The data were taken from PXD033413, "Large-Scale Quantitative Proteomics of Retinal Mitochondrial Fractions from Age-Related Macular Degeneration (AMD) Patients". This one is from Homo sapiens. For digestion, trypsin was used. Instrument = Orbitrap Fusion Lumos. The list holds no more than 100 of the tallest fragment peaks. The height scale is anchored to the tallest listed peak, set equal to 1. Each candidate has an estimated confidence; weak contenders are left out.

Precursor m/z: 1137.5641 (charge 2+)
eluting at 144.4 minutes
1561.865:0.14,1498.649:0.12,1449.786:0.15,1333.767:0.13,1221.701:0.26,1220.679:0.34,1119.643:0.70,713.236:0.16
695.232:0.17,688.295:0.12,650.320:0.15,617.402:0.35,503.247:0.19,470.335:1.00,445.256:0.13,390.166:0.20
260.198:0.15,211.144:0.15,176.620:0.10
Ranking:
1) FGYDDDLDLTPEYLFPLLK, probability 90%
Monoisotopic mass: 2273.1144 Da; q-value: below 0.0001; Order not fixed by the main ion series: F1-D6, L7-D8, P11-L14, P16-L17, L18-K19
Fragment matches: 211.144 (internal PL); 260.198 (y2); 390.166 (internal PEY); 470.335 (y4); 503.247 (internal PEYL); 617.402 (y5); 650.320 (internal PEYLF); 695.232 (b6-H2O); 713.236 (b6); 1119.643 (y9); 1220.679 (y10); 1333.767 (y11); 1561.865 (y13)